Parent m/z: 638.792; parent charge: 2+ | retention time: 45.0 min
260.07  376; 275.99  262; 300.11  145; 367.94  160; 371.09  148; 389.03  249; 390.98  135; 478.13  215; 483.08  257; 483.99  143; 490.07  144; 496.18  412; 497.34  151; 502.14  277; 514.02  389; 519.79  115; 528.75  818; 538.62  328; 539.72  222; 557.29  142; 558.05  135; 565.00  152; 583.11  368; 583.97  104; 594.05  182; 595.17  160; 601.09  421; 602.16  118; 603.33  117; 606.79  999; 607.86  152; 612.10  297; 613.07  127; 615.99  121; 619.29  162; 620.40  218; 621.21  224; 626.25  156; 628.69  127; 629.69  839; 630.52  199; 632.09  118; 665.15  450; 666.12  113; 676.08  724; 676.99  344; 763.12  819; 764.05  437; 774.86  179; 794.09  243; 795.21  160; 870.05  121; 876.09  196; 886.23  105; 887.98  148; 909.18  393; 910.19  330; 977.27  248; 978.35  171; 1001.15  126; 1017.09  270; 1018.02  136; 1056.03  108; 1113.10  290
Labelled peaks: y(2) +LK (260.07), y(3) +E (389.03), y(4) +L (502.14), y(5) +Y (665.15), y(6) +E (794.09), y(7) +D (909.18), y(8)++ +M(ox) (528.75), y(9)++ +G (557.29), b(3) +YGM(ox) (367.94), b(4) +D (483.08), b(5) +E (612.10), b(7) +YL (887.98), b(8) +E (1017.09), y(3)-H2O (371.09), b(5)-H2O (594.05), b(7)-H2O (870.05), precursor-H2O++ (629.69), b(5) 13C (613.07), y(5) 13C (666.12), y(6) 13C (795.21), b(8) 13C (1018.02)
Matches:
1. YGM(ox)DEYLELK, fairly high, 95%
PTMs: oxidation on M3 | Cleavages seen: 8 of 9 | Precursor neutral mass: 1275.569 Da

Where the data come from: Proteolysis: trypsin. Spectra were acquired by CID fragmentation. MS2 resolution: low (0.5 m/z tolerance).